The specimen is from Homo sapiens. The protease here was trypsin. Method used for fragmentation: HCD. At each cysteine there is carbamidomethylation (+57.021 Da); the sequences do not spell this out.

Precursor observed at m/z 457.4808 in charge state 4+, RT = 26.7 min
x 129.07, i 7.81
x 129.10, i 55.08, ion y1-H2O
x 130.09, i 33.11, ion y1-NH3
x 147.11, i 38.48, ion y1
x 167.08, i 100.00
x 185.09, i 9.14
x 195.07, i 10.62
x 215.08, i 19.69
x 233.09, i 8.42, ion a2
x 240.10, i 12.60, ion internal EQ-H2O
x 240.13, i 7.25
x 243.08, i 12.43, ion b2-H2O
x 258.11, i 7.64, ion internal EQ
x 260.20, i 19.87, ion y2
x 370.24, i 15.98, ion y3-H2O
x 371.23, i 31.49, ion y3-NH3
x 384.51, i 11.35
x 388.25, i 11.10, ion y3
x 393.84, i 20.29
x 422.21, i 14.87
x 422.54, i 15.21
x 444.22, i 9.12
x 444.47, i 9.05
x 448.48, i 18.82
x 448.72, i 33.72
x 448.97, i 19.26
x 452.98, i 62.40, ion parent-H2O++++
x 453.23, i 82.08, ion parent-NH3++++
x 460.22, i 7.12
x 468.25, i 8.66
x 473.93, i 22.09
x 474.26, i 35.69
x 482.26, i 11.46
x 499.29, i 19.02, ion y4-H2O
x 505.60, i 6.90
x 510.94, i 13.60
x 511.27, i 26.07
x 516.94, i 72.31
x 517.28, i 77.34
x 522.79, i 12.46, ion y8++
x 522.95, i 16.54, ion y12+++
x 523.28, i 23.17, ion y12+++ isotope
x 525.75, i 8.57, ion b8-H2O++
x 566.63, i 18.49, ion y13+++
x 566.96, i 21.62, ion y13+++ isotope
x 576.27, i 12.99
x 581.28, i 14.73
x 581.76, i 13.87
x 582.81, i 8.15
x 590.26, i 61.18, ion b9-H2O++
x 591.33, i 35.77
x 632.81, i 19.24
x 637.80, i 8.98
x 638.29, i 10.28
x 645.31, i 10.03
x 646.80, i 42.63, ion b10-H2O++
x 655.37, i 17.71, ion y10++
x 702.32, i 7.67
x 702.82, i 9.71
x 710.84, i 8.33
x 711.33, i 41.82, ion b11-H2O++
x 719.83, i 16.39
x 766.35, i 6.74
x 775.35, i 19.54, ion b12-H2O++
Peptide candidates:
1. EMEQKHREELEQLK (prob. 99%)
Calculated mass: 1825.8992 Da; Protein match: Deubiquitinase OTUD6B (OTUD6B, Q8N6M0); Protein positions: 58-71; Taxon: Homo sapiens; Neutral mass: 1825.894 Da; Residues the ladder does not order: E3-Q4, K5-H6, R7-E11